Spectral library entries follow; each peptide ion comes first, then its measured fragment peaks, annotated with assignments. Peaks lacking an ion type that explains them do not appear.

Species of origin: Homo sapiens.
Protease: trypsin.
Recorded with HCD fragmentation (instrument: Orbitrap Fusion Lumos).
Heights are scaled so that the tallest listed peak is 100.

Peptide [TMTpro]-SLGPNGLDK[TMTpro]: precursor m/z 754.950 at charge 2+
305.214 33 cleaved tag
364.251 11 a(1)
392.246 69 b(1)
451.319 100 y(1)
477.335 16 a(2)
487.319 12 b(2)-H2O
497.235 4 int PNGLD
505.330 53 b(2)
562.351 51 b(3)
566.346 35 y(2)
679.430 10 y(3)
736.451 29 y(4)
745.945 21 prec-H2O^2
746.438 28 prec-NH3^2
773.446 22 b(5)
830.467 16 b(6)
850.494 6 y(5)
915.556 13 a(7)
943.551 26 b(7)
947.546 56 y(6)
986.557 5 y(7)-H2O
1004.567 77 y(7)
1041.549 5 b(8)-NH3
1058.578 69 b(8)
1117.650 37 y(8)
ID confidence: 99%

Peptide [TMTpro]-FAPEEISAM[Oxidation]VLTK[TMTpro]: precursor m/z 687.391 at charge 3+
219.079 8 int AM[Oxidation]
219.116 10 int M[Oxidation]V-CO
247.110 5 int M[Oxidation]V
305.214 8 cleaved tag
306.111 11 int SAM[Oxidation]
356.145 12 int PEE
451.319 79 y(1)
452.282 21 b(1)
523.319 64 b(2)
552.367 100 y(2)
647.440 8 y(3)-H2O
665.451 82 y(3)
666.058 6 prec-CH4SO^3
749.414 36 b(4)
764.519 26 y(4)
847.556 7 y(5)-CH4SO
850.461 5 a(5)
878.456 89 b(5)
911.553 6 y(5)
991.540 34 b(6)
1060.561 11 b(7)-H2O
1078.572 16 b(7)
1131.598 6 b(8)-H2O
1149.609 12 b(8)
ID confidence: 99%

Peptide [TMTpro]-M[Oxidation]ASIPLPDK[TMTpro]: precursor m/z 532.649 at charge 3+
183.149 24 int IP-CO
185.092 2 int PD-CO
211.144 10 int IP
213.087 3 int PD
305.214 4 cleaved tag
332.203 60 y(3)^2
388.745 3 y(4)^2
437.272 2 y(5)^2
451.320 31 y(1)
452.250 8 b(1)
459.289 2 b(2)-CH4SO
523.287 8 b(2)
546.321 8 b(3)-CH4SO
566.347 28 y(2)
582.324 2 a(3)
592.308 15 b(3)-H2O
610.318 35 b(3)
645.389 1 y(3)-H2O
659.404 11 b(4)-CH4SO
663.399 100 y(3)
695.408 12 a(4)
705.392 12 b(4)-H2O
723.403 71 b(4)
776.483 5 y(4)
820.455 1 b(5)
869.540 4 b(6)-CH4SO
873.535 11 y(5)
905.544 3 a(6)
933.539 9 b(6)
ID confidence: 99%

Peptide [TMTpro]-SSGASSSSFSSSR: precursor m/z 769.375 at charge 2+
120.081 16 F immonium
175.119 40 y(1)
245.124 13 y(2)-NH3
262.151 10 y(2)
305.214 15 cleaved tag
332.156 15 y(3)-NH3
349.182 14 y(3)
364.251 14 a(1)
392.246 40 b(1)
419.188 14 y(4)-NH3
436.215 17 y(4)
536.300 18 b(3)
607.336 20 b(4)
694.368 19 b(5)
757.348 18 y(7)
760.369 100 prec-H2O^2
781.400 19 b(6)
844.378 21 y(8)
868.432 18 b(7)
931.411 33 y(9)
937.455 27 b(8)-H2O
955.466 29 b(8)
1002.448 16 y(10)
1059.469 31 y(11)
1102.533 13 b(9)
1146.500 63 y(12)
1189.565 12 b(10)
1345.614 10 b(12)-H2O
ID confidence: 99%